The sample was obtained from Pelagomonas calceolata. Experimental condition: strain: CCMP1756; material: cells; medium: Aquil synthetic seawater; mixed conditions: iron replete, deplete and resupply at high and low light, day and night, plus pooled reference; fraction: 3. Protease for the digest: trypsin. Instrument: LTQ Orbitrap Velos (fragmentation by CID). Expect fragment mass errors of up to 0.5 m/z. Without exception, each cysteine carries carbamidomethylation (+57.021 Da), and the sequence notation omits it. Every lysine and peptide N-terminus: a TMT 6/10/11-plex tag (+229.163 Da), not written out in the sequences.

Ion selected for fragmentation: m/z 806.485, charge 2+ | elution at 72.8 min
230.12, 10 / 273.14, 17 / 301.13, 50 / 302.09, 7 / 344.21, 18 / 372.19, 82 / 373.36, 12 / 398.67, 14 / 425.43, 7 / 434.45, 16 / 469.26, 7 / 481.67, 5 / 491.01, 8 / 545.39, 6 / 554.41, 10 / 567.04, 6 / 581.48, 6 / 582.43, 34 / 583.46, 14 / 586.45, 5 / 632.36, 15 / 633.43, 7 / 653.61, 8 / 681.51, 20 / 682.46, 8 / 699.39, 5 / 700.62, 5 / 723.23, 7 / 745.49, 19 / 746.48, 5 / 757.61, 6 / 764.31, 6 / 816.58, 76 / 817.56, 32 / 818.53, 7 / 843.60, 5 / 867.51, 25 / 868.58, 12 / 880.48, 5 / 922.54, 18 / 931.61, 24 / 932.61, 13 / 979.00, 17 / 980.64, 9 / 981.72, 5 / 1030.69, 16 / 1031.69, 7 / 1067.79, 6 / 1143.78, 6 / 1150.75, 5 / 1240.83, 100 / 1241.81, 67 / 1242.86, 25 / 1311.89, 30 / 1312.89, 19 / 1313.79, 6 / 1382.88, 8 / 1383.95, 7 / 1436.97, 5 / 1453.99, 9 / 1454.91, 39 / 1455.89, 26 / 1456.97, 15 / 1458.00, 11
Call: AAPLVDALSTIVGR
P(correct): 99%
PTMs: only the fixed ones; Monoisotopic mass: 1610.9558 Da; Intensity explained: 71%; Neutral mass: 1610.955 Da; Stretches of unproven order: T10-R14
Ions assigned:
545.39: y(5)
632.36: y(6)
745.49: y(7)
816.58: y(8)
931.61: y(9)
1030.69: y(10)
1143.78: y(11)
1240.83: y(12)
1311.89: y(13)
301.13: b(1)
372.19: b(2)
469.26: b(3)
582.43: b(4)
681.51: b(5)
867.51: b(7)
980.64: b(8)
1067.79: b(9)
1150.75: b(10)-18
273.14: a(1)
344.21: a(2)
554.41: a(4)
653.61: a(5)
373.36: b(2)+i
583.46: b(4)+i
633.43: y(6)+i
682.46: b(5)+i
746.48: y(7)+i
817.56: y(8)+i
868.58: b(7)+i
932.61: y(9)+i
981.72: b(8)+i
1031.69: y(10)+i
1241.81: y(12)+i
1312.89: y(13)+i